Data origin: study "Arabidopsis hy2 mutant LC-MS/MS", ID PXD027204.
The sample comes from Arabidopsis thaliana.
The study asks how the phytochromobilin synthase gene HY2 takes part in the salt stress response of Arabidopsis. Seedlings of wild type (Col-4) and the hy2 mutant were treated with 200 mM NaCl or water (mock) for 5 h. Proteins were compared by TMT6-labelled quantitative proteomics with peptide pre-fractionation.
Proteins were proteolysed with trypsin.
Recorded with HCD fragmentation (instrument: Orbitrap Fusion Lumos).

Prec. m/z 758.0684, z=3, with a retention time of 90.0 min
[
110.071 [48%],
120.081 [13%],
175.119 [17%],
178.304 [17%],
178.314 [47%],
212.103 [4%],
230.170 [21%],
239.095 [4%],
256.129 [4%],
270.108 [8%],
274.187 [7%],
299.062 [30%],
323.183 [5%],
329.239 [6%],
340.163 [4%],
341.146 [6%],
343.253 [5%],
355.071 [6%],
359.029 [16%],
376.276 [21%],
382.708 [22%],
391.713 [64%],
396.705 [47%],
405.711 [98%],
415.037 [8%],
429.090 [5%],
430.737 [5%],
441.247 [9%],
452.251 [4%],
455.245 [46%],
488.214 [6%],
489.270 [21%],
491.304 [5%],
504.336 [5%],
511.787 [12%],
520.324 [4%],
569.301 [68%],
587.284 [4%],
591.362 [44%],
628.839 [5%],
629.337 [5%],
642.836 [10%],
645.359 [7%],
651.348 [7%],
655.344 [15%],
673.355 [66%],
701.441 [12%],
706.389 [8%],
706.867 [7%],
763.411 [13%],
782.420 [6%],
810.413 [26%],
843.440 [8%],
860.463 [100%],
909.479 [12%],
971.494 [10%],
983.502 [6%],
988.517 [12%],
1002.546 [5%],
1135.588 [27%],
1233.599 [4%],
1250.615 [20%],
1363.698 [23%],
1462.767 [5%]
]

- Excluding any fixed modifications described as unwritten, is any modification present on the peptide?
  Yes, it has a TMT 6/10/11-plex tag on the N-terminus and carbamidomethylation on C2.

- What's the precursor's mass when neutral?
  Multiplying (m/z − 1.00728) by 3 gives a neutral mass of 2271.183 Da.

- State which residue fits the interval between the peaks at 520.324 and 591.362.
  Taking the difference yields 71.038, in agreement with alanine (A), residue mass 71.037.

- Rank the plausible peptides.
  [TMT6plex]-VC[Carbamidomethyl]PSHVLDFQPGDAFVVR - fairly high

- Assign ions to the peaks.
  110.071 [Imm-H] | 120.081 [Imm-F] | 175.119 [y1] | 230.170 [cleaved tag] | 270.108 [int PGD] | 274.187 [y2] | 329.239 [b1] | 341.146 [int PGDA] | 396.705 [b5-H2O 2+] | 405.711 [b5 2+] | 430.737 [y8 2+] | 455.245 [b6 2+] | 488.214 [int DFQP] | 489.270 [b2] | 511.787 [b7 2+] | 520.324 [y4] | 569.301 [b8 2+] | 587.284 [int PGDAFV] | 591.362 [y5] | 642.836 [b9 2+] | 645.359 [a4] | 655.344 [b4-H2O] | 673.355 [b4] | 706.389 [y6] | 706.867 [b10 2+] | 763.411 [y7] | 782.420 [a5] | 810.413 [b5] | 843.440 [y8-NH3] | 860.463 [y8] | 909.479 [b6] | 971.494 [y9-NH3] | 988.517 [y9] | 1135.588 [y10] | 1233.599 [y11-NH3] | 1250.615 [y11] | 1363.698 [y12] | 1462.767 [y13]

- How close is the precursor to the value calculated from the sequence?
  The calculated m/z is 758.0630, so the error is +7.1 ppm.